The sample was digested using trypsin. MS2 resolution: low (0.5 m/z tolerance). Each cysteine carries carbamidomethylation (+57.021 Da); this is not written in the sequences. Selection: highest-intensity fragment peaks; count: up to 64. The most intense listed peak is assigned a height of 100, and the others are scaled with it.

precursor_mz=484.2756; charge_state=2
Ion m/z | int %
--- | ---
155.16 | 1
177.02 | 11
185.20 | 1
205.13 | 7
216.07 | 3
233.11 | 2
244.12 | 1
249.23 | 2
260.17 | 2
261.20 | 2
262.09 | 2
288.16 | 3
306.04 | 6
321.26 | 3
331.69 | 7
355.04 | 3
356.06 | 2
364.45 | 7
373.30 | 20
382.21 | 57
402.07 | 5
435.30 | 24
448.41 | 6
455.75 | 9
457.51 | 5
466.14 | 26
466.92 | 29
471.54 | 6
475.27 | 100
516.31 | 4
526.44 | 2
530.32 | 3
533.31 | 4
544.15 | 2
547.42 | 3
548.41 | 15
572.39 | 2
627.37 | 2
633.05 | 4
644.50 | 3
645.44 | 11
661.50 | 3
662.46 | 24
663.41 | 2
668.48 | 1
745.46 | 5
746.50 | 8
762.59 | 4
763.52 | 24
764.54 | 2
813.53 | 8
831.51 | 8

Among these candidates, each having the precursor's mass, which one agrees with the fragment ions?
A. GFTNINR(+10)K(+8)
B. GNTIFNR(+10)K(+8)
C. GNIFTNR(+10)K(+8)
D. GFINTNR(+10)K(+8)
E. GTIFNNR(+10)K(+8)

The answer is A, GFTNINR(+10)K(+8).

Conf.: 99%
Ion assignments:
155.16: y(1)
177.02: a(2)
205.13: b(2)
288.16: b(3)-H2O
306.04: b(3)
321.26: y(2)
373.30: y(6)-H2O^2
382.21: y(6)^2
435.30: y(3)
455.75: y(7)^2
475.27: precursor-H2O^2
516.31: b(5)-NH3
533.31: b(5)
548.41: y(4)
645.44: y(5)-NH3
662.46: y(5)
663.41: y(5) M+1
745.46: y(6)-H2O
746.50: y(6)-NH3
763.52: y(6)
764.54: y(6) M+1
813.53: b(7)